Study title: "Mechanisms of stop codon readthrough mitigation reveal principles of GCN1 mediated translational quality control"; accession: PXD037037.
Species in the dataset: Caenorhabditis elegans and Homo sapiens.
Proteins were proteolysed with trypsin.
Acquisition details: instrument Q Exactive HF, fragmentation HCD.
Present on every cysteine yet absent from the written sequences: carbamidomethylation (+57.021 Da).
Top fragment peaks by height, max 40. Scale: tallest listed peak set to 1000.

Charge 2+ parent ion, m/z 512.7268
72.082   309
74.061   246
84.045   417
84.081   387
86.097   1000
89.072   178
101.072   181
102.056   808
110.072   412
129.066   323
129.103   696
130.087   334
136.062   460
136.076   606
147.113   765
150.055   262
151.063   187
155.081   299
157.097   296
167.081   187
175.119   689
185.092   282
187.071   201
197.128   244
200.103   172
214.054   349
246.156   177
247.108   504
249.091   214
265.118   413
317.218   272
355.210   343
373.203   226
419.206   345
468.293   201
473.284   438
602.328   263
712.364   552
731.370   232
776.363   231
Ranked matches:
* TM(+15.99)DELPM(+15.99)R (good)
Modified residues: oxidation on M2 and oxidation on M7
Precursor mass error: +2.5 ppm
Matched intensity: 36%
Bonds covered: 3 of 7
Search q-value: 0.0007
Protein's organism: Caenorhabditis elegans
Order not shown by the fragments: T1-M2, D3-L5, P6-M7
Peak labels:
  86.097 immonium L/I
  102.056 immonium E
  175.119 y1
  712.364 y6-CH4SO
  84.045 immonium E-H2O
  419.206 y3
  355.210 y3-CH4SO
  185.092 b2-CH4SO
  74.061 a1
  776.363 y6
  249.091 b2
  468.293 y4-CH4SO